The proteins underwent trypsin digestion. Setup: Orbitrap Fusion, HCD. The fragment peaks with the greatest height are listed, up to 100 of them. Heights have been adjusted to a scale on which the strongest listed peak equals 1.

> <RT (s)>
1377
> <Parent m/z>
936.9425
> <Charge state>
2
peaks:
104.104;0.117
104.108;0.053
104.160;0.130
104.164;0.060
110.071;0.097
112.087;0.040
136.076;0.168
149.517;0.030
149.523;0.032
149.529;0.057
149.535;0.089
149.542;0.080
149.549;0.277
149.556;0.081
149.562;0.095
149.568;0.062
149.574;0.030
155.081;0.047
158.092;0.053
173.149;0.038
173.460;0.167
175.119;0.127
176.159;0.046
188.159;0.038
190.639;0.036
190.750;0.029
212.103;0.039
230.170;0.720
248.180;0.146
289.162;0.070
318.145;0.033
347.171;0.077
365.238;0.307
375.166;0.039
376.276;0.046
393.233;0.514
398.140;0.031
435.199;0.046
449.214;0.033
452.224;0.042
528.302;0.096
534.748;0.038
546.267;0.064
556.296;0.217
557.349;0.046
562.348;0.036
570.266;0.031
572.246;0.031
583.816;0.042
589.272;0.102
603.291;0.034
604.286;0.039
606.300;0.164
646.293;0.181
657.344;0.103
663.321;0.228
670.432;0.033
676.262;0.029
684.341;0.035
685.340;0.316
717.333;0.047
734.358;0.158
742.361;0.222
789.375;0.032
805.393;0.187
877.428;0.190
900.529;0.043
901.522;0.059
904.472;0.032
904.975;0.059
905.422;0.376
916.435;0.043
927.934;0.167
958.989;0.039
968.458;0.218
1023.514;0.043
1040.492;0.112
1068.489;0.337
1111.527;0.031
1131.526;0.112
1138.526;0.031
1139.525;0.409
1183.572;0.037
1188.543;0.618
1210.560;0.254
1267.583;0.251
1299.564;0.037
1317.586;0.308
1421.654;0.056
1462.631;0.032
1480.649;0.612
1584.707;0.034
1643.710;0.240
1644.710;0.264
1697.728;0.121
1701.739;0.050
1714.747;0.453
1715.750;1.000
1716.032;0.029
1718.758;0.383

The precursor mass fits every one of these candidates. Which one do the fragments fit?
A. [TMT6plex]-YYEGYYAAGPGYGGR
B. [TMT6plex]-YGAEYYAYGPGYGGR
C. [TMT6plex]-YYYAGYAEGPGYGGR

A, sequence [TMT6plex]-YYEGYYAAGPGYGGR. Matched fragment ions of the b and y series: 23 for A, 12 for B and 13 for C.

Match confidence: confident
Explained peaks: 175.119 [y1]; 289.162 [y3]; 452.224 [y4]; 606.300 [y6]; 663.321 [y7]; 734.358 [y8]; 805.393 [y9]; 968.458 [y10]; 1131.526 [y11]; 1188.543 [y12]; 1317.586 [y13]; 1480.649 [y14]; 393.233 [b1]; 556.296 [b2]; 685.340 [b3]; 742.361 [b4]; 905.422 [b5]; 1068.489 [b6]; 1139.525 [b7]; 1210.560 [b8]; 1267.583 [b9]; 1421.654 [b11]; 1584.707 [b12]; 158.092 [y1-NH3]; 435.199 [y4-NH3]; 589.272 [y6-NH3]; 646.293 [y7-NH3]; 717.333 [y8-NH3]; 1299.564 [y13-H2O]; 1462.631 [y14-H2O]; 365.238 [a1]; 528.302 [a2]; 657.344 [a3]; 877.428 [a5]; 1040.492 [a6]; 1111.527 [a7]; 927.934 [parent-H2O^2]; 155.081 [internal GP]; 212.103 [internal GPG]; 318.145 [internal PGY]; 375.166 [internal GPGY]; 112.087 [imm R-NH3]; 136.076 [imm Y]; 230.170 [tag ion]